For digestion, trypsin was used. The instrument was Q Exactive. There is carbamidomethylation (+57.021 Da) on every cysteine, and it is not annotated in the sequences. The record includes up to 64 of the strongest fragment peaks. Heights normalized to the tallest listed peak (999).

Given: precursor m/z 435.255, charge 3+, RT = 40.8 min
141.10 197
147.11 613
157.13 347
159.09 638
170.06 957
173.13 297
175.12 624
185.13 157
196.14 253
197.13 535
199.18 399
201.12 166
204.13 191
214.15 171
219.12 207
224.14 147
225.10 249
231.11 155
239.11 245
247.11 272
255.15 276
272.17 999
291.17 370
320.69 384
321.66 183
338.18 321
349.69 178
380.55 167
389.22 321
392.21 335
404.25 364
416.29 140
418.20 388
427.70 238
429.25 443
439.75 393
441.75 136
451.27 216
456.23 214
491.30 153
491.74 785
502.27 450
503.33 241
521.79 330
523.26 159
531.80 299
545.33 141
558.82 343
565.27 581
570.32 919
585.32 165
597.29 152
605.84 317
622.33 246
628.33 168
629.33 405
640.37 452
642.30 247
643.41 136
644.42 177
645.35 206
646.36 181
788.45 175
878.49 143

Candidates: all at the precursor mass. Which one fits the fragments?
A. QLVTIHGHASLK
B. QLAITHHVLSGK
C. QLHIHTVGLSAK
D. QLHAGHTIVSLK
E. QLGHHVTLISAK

B = QLAITHHVLSGK.

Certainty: 99%
Matched peaks:
b(11)-H2O^2	570.32
y(1)	147.11
y(6)	640.37
p-H2O^3	429.25
y(8)^2	439.75
y(6)^2	320.69
y(3)	291.17
y(4)	404.25
b(7)-H2O^2	392.21
y(7)^2	389.22
y(10)^2	531.80
y(2)	204.13
b(6)-H2O	646.36
a(2)	214.15
b(2)-H2O	224.14
y(8)	878.49
b(8)-H2O^2	441.75